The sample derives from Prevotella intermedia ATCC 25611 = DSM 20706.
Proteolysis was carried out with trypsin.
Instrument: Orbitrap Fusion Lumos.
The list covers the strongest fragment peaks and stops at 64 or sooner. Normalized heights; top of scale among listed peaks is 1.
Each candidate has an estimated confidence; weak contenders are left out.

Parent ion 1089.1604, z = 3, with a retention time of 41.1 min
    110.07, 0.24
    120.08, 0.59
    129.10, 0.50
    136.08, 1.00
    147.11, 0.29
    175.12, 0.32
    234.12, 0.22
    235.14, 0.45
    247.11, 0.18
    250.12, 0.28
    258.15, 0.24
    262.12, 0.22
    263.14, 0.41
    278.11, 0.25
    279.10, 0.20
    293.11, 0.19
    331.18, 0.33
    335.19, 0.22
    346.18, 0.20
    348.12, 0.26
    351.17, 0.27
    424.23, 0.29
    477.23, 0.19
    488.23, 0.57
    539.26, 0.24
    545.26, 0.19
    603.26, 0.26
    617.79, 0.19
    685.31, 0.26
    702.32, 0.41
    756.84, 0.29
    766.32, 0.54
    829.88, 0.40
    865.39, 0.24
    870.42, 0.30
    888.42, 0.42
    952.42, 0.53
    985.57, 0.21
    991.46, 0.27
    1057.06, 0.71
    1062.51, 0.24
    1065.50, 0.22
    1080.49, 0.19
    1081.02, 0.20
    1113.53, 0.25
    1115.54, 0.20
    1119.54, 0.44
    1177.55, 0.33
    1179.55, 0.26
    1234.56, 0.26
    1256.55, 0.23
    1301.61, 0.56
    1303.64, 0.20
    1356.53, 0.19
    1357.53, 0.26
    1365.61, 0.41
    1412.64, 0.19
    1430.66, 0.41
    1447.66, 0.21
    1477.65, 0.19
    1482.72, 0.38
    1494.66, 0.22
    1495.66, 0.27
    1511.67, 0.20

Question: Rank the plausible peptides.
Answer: SGITGEKM[+15.9949]ELDGYNFIEGENLSVYDHM[+15.9949]GK
Reliability: confident, 99%
Other candidates: -

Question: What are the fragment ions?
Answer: 110.07 is Imm-H; 120.08 is Imm-F; 129.10 is y1-H2O; 136.08 is Imm-Y; 147.11 is y1; 234.12 is int(NF-CO); 235.14 is int(VY-CO); 250.12 is int(YN-CO); 258.15 is b3; 262.12 is int(NF); 263.14 is int(VY); 278.11 is int(YN); 279.10 is int(YD); 351.17 is y3; 424.23 is y4-CH4SO; 488.23 is y4; 539.26 is y5-CH4SO; 545.26 is b6; 603.26 is y5; 617.79 is b12^2; 702.32 is y6-CH4SO; 766.32 is y6; 829.88 is b15^2; 865.39 is y7; 888.42 is y8-CH4SO; 952.42 is y8; 1062.51 is b10; 1065.50 is y9; 1115.54 is y10-CH4SO; 1177.55 is b11; 1179.55 is y10; 1234.56 is b12; 1301.61 is y12-CH4SO; 1365.61 is y12; 1430.66 is y13-CH4SO; 1494.66 is y13; 1495.66 is y26-H2O^2; 1511.67 is b14

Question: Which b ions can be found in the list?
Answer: b3, b6, b10, b11, b12, b14 and b15.

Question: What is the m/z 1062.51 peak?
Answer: The ion at m/z 1062.51 is b10, corresponding to the first 10 residues (SGITGEKMEL), charge 1+.

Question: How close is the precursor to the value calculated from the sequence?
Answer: The error is +0.1 ppm relative to the theoretical m/z of 1089.1603.